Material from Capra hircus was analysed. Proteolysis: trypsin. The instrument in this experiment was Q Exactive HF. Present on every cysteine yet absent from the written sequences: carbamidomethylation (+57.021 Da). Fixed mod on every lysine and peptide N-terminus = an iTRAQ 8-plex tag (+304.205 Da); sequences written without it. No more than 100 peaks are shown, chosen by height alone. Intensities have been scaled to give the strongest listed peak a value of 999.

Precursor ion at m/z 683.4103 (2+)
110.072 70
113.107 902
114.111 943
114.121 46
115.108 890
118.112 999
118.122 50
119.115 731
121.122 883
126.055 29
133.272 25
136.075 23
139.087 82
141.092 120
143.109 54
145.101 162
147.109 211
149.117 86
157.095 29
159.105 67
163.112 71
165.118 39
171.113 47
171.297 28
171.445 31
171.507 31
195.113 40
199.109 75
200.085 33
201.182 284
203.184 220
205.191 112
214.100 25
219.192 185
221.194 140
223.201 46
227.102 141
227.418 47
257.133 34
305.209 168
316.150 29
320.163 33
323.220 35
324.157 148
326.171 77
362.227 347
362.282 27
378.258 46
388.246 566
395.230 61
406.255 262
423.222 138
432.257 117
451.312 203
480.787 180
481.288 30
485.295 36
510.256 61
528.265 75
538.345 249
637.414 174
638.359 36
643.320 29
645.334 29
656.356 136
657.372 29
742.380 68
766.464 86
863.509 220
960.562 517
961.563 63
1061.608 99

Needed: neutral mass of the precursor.
1364.806 Da, obtained as 2 × (m/z − 1.00728).

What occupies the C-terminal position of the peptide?
Residue: lysine (K).

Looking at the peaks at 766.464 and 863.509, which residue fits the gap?
With a residue mass of 97.053, proline (P) matches the gap of 97.045.

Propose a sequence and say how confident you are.
TPPEVSK, 99%

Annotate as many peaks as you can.
reporter (113.107); reporter (114.111); reporter (114.121); reporter (115.108); reporter (118.112); reporter (118.122); reporter (119.115); reporter (121.122); tag ion (305.209); internal EVS (316.150); internal PEV (326.171); a1 (378.258); b1 (406.255); internal PPEV (423.222); y5(2+) (432.257); y1 (451.312); y6(2+) (480.787); y6(2+) isotope (481.288); b2-H2O (485.295); internal PPEVS (510.256); y2 (538.345); y3 (637.414); y4 (766.464); y5 (863.509); y6 (960.562); y6 isotope (961.563)

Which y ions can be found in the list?
y1, y2, y3, y4, y5 and y6.

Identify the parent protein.
Splicing factor 3B subunit 3 (SF3B3, A0A452FB80), residues 1200 to 1206.

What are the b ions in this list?
b1.